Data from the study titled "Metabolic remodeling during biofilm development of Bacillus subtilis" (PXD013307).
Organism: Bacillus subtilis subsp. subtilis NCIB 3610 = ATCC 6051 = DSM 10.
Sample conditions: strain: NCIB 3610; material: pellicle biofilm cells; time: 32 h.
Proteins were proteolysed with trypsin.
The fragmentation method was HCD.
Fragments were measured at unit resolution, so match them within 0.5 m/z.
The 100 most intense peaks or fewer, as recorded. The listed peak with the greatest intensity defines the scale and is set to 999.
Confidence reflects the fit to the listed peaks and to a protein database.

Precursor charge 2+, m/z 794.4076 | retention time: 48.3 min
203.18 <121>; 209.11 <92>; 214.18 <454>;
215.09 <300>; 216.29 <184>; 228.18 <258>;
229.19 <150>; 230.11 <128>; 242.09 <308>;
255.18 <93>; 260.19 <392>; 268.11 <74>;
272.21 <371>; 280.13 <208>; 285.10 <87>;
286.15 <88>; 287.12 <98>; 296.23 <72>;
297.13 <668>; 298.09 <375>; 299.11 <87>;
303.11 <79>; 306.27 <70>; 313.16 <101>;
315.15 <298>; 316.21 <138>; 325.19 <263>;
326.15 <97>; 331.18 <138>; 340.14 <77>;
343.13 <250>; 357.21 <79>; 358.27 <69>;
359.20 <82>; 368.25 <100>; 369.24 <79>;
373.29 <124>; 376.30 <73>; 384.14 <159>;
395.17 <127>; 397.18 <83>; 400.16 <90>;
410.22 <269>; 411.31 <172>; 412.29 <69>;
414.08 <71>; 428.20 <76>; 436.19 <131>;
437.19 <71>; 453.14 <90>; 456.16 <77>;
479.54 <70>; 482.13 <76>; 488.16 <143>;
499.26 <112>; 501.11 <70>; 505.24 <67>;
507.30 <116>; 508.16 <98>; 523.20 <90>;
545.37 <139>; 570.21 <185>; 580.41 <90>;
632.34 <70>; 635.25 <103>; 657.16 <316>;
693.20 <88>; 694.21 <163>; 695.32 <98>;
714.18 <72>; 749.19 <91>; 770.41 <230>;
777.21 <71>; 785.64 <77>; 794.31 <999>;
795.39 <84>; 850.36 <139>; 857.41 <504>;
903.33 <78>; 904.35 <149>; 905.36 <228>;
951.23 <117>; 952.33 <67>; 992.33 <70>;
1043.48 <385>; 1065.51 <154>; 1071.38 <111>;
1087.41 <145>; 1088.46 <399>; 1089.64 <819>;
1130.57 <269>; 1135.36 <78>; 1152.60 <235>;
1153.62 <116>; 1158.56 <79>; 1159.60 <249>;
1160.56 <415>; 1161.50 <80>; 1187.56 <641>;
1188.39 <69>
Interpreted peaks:
260.19  y2+ +LK
373.29  y3+ +I
488.16  y4+ +D
635.25  y5+ +F
850.36  y7+ +TN
1065.51  y9+ +NT
1152.60  y10+ +S
209.11  b2+ +(pyro)-QP
436.19  b4+ +VQ
523.20  b5+ +S
242.09  y2-H2O+
505.24  b5-H2O+
280.13  a3+
785.64  prec-H2O++
1153.62  y10+ isotope
Candidate sequences: {"(pyro)-QPVQSNTTNFDILK": "90%"}
Formula: C70H110N18O24
Error: +4.2 ppm
Cleavages seen: 8 of 13
Source protein: Cell cycle protein GpsB (gpsB, P0CI74)
Position in protein: 69-82
Precursor neutral mass: 1586.801 Da